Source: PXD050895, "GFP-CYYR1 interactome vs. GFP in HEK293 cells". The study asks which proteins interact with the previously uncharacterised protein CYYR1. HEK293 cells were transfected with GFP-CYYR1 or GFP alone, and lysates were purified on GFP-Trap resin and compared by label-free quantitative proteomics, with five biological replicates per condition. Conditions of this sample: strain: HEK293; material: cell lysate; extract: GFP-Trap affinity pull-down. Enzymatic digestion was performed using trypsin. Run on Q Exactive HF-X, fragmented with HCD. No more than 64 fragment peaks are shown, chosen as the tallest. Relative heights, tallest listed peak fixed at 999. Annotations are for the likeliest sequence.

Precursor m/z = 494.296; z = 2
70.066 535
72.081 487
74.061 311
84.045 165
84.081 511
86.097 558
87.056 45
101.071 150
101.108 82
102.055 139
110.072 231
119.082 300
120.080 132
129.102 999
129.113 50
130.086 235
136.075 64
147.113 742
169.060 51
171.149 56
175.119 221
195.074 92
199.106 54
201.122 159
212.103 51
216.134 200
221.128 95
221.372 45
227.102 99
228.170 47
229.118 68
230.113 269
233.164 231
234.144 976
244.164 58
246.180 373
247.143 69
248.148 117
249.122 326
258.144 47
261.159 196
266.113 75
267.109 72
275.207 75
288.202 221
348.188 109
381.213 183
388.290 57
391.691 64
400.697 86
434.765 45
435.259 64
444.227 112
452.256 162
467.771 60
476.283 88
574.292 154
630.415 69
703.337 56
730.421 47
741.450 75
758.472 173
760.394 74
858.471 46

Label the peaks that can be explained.
147.113 → y1
275.207 → y2
388.290 → y3
630.415 → y5
758.472 → y6
230.113 → b2
129.102 → y1-H2O
130.086 → y1-NH3
741.450 → y6-NH3
434.765 → y7-H2O^2
435.259 → y7-NH3^2
212.103 → b2-H2O
74.061 → a1
84.045 → E-H2O immonium
84.081 → K-NH3 immonium
86.097 → L/I immonium
101.071 → Q immonium
101.108 → K immonium
102.055 → E immonium

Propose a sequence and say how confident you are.
TQQLELKK
Match confidence: almost certain, 99%

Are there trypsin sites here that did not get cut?
The count is 1, after K7.

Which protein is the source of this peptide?
MAP7 domain-containing protein 2 (MAP7D2, Q96T17), residues 138 to 145.